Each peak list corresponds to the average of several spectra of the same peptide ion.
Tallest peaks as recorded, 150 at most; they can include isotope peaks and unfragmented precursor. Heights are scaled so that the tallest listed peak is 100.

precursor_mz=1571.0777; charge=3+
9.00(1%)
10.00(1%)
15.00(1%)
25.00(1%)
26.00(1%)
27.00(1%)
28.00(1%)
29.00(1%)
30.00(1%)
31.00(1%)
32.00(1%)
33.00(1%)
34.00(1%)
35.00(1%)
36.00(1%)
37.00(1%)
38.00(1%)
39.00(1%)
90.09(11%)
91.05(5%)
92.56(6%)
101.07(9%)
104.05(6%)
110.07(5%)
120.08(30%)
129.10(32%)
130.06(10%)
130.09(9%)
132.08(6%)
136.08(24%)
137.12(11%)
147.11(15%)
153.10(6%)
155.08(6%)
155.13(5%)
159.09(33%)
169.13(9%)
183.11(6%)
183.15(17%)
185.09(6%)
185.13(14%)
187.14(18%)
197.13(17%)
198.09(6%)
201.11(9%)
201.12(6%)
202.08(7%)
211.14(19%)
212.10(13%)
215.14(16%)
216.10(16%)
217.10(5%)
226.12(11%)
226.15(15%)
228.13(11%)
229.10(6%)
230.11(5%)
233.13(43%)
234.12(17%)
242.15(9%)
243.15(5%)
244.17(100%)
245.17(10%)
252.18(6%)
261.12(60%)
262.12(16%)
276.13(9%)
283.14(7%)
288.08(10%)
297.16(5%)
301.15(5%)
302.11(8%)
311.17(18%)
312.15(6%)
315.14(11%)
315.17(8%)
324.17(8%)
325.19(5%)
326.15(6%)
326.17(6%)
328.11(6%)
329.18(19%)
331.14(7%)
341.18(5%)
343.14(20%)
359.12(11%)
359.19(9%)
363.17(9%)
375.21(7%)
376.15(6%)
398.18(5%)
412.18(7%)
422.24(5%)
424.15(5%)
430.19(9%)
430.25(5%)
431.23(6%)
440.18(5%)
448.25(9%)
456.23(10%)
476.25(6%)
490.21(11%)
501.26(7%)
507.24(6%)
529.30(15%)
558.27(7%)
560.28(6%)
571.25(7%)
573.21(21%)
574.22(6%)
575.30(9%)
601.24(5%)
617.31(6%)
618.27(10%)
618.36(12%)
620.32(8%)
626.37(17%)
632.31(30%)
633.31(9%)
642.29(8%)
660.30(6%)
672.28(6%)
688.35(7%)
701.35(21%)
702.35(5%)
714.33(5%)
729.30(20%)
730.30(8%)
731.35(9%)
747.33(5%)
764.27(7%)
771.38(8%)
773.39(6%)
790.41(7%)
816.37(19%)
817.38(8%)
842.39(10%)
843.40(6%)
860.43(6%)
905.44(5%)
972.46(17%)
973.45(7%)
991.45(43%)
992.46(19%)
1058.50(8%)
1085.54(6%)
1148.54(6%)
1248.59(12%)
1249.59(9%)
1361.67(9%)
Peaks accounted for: y1 +K = 147.11, y2 +P = 244.17, y3 +D = 359.19, y5 +AV = 529.30, y7 +GD = 701.35, y8 +N(+0.98) = 816.37, y10 +GV = 972.46, y11 +I = 1085.54, b2 +LT = 215.14, b3 +N = 329.18, b4 +F = 476.25, b7 +SNL = 790.41, b8 +D = 905.44, y1-H2O = 129.10, y1-NH3 = 130.09, y2-H2O = 226.15, y3-H2O = 341.18, b2-H2O = 197.13, b3-H2O = 311.17, b3-NH3 = 312.15, b6-NH3 = 660.30, b17-NH3 2+ = 973.45, a2 = 187.14, a4 = 448.25, int(GAT-H2O) = 212.10, int(GAT) = 230.11, int(AIG) = 242.15, int(N(+0.98)GD) = 288.08, int(SNL-H2O) = 297.16, int(GATA) = 301.15, int(WGA) = 315.14, int(SNL) = 315.17, int(LDP) = 326.17, int(DPD) = 328.11, int(N(+0.98)GDA) = 359.12, int(TNF) = 363.17, int(SNLD) = 430.19, int(PYIW) = 560.28, int(PDMLN) = 571.25, int(PYIWG) = 617.31, int(PYIWGA) = 688.35, M immonium = 104.05, F immonium = 120.08, Y immonium = 136.08, W immonium = 159.09, y2 isotope = 245.17, y7 isotope = 702.35, y8 isotope = 817.38
Proposed sequence: LTNFSNLDPDMLNKPFDPNN(+0.98)DYSIPYIWGATAIGVN(+0.98)GDAVDPK
Conf.: very low
Other possibilities: LTNFSNLDPDMLNKPFDPN(+0.98)NDYSIPYIWGATAIGVN(+0.98)GDAVDPK - very low; LTNFSNLDPDMLN(+0.98)KPFDPNNDYSIPYIWGATAIGVN(+0.98)GDAVDPK - very low
The site of the modification is ambiguous.

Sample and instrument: The biological material was derived from Escherichia coli. Fragmentation mode: HCD.